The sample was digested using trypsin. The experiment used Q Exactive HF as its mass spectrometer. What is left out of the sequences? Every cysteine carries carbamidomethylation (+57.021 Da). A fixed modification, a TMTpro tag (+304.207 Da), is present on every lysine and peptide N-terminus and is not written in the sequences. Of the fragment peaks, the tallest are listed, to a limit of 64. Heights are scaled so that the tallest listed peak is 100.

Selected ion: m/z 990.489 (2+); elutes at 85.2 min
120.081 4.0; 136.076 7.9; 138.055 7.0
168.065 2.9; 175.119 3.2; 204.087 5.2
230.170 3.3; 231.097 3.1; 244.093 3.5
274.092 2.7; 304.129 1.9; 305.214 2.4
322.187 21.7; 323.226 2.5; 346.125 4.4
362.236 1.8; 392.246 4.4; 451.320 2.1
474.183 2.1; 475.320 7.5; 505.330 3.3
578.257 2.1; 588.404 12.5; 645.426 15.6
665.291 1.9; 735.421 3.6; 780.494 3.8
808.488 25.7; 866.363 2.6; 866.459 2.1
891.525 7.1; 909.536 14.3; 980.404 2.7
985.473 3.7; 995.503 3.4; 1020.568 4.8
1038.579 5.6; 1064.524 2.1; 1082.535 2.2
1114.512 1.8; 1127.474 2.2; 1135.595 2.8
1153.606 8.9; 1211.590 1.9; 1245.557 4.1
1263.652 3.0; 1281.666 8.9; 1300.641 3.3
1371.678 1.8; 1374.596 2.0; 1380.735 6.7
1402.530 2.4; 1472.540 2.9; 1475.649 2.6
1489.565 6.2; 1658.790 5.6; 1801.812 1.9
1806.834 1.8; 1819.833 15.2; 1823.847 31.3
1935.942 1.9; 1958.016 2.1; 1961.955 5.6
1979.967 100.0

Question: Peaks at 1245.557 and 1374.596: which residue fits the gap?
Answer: The gap comes to 129.039. The residue that fits is glutamate (E), residue mass 129.043.

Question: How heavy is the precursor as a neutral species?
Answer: By the relation M = (m/z − 1.00728) × 2, M is 1978.963 Da.

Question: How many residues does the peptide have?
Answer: It has 15 residues.

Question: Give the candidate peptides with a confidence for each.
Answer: SITEMESFAATADFR, probability 0.99

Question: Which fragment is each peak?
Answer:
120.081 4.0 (imm F); 136.076 7.9 (?); 138.055 7.0 (?)
168.065 2.9 (?); 175.119 3.2 (y1); 204.087 5.2 (?)
230.170 3.3 (?); 231.097 3.1 (?); 244.093 3.5 (?)
274.092 2.7 (?); 304.129 1.9 (?); 305.214 2.4 (whole tag)
322.187 21.7 (y2); 323.226 2.5 (?); 346.125 4.4 (?)
362.236 1.8 (?); 392.246 4.4 (b1); 451.320 2.1 (?)
474.183 2.1 (?); 475.320 7.5 (?); 505.330 3.3 (b2)
578.257 2.1 (?); 588.404 12.5 (?); 645.426 15.6 (?)
665.291 1.9 (?); 735.421 3.6 (b4); 780.494 3.8 (?)
808.488 25.7 (?); 866.363 2.6 (?); 866.459 2.1 (b5)
891.525 7.1 (?); 909.536 14.3 (?); 980.404 2.7 (?)
985.473 3.7 (y9); 995.503 3.4 (b6); 1020.568 4.8 (?)
1038.579 5.6 (?); 1064.524 2.1 (b7-H2O); 1082.535 2.2 (b7)
1114.512 1.8 (y10); 1127.474 2.2 (?); 1135.595 2.8 (?)
1153.606 8.9 (?); 1211.590 1.9 (b8-H2O); 1245.557 4.1 (y11)
1263.652 3.0 (?); 1281.666 8.9 (?); 1300.641 3.3 (b9)
1371.678 1.8 (b10); 1374.596 2.0 (y12); 1380.735 6.7 (?)
1402.530 2.4 (?); 1472.540 2.9 (?); 1475.649 2.6 (y13)
1489.565 6.2 (?); 1658.790 5.6 (b13); 1801.812 1.9 (?)
1806.834 1.8 (?); 1819.833 15.2 (?); 1823.847 31.3 (?)
1935.942 1.9 (?); 1958.016 2.1 (?); 1961.955 5.6 (?)
1979.967 100.0 (prec)

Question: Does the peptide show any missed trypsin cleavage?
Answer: No missed sites.

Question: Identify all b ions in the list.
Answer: b1, b2, b4, b5, b6, b7, b9, b10 and b13.

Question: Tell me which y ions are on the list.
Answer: y1, y2, y9, y10, y11, y12 and y13.